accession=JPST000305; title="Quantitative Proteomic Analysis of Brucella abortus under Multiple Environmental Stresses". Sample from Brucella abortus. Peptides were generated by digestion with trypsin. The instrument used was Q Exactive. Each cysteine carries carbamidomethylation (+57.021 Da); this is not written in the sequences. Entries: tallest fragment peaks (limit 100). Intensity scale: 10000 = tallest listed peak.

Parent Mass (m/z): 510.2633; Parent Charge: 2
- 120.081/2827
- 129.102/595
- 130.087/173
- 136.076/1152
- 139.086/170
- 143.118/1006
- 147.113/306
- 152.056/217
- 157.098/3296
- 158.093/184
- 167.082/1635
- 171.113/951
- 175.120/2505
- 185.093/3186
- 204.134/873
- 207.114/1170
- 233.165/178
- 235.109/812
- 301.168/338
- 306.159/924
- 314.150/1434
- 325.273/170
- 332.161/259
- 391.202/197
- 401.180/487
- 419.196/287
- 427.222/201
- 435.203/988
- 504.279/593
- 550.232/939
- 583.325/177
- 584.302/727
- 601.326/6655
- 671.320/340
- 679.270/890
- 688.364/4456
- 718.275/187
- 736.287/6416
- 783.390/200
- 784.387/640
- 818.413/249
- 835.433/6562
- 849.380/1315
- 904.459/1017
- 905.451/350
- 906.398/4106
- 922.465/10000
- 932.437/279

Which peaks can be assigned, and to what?
175.120 (y1), 504.279 (y4), 601.326 (y5), 301.168 (y5++), 688.364 (y6), 835.433 (y7), 922.465 (y8), 185.093 (b2), 332.161 (b3), 419.196 (b4), 158.093 (y1-NH3), 583.325 (y5-H2O), 584.302 (y5-NH3), 818.413 (y7-NH3), 904.459 (y8-H2O), 167.082 (b2-H2O), 314.150 (b3-H2O), 401.180 (b4-H2O), 157.098 (a2), 207.114 (int(SF-CO)), 235.109 (int(SF)), 427.222 (int(PSLE)), 120.081 (imm(F))

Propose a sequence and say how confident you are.
PSFSPSLER
How sure: 99%
Probable co-eluting peptide: LGLGEDEMR (2+), giving 171.113 (b2), 306.159 (y2), 435.203 (y3), 550.232 (y4), 679.270 (y5), 849.380 (y7), 906.398 (y8)